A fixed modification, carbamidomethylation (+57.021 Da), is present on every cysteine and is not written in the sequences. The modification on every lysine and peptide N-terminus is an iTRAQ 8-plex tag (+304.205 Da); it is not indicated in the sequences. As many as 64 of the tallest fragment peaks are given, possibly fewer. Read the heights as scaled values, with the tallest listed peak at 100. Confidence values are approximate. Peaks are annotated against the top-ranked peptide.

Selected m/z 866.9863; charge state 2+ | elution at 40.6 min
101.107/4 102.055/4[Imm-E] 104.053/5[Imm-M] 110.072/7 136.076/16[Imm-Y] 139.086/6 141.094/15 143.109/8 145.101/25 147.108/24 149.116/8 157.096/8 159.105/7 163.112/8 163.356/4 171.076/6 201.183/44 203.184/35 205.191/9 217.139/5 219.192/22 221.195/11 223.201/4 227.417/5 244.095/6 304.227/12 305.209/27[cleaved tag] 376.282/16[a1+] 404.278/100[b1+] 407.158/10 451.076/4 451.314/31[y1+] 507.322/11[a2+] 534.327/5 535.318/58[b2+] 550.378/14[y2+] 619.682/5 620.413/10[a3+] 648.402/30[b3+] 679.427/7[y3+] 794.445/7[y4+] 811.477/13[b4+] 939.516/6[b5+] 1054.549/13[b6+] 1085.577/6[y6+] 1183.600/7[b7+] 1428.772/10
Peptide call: VMIYQDEVK
Estimated probability: 99%
Mods: only the fixed ones; Theoretical neutral mass: 1731.9691 Da; Cleavages seen: 8 of 8; Residues whose order the peaks leave open: none

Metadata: The sample was prepared from Capra hircus. Experimental condition: strain: Anhui white goat; material: ovary; itraq mix: prepubertal and pubertal ovaries. Digestion: trypsin. MS/MS acquired on Q Exactive HF.